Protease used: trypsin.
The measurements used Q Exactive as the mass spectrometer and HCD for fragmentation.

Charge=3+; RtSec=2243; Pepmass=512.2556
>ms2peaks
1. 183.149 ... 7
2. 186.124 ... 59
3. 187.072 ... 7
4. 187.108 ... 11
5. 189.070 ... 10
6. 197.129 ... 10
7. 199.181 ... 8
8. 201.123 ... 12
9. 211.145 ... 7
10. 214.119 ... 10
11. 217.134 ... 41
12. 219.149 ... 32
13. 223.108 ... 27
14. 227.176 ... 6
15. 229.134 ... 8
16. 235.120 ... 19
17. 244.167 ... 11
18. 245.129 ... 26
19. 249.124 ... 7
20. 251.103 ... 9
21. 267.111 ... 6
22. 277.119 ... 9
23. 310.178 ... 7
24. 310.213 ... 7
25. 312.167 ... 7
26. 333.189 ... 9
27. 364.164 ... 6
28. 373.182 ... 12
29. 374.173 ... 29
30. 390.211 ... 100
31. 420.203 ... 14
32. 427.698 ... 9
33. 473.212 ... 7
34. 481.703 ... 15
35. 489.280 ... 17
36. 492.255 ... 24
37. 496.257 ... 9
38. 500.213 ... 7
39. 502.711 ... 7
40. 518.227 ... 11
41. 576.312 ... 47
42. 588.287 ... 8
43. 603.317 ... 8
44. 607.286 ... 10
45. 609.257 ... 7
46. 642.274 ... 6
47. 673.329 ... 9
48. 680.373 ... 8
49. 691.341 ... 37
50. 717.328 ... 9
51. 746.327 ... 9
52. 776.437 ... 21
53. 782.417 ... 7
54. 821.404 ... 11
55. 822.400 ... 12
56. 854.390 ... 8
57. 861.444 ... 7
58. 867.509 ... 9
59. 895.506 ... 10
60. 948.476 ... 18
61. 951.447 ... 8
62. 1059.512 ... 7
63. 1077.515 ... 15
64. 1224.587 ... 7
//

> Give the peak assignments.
{"333.19": "y3 +SAR", "390.21": "y4 +G", "489.28": "y5 +V", "576.31": "y6 +S", "691.34": "y7 +D", "861.44": "y9 +GI", "948.48": "y10 +S", "1077.52": "y11 +E", "1224.59": "y12 +F", "214.12": "b2 +NV", "373.18": "y4-NH3", "673.33": "y7-H2O", "1059.51": "y11-H2O", "186.12": "a2", "374.17": "PFE internal", "518.23": "PFESG internal"}

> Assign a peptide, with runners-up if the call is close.
NVPFESGIDSVGSAR
Probability: 99%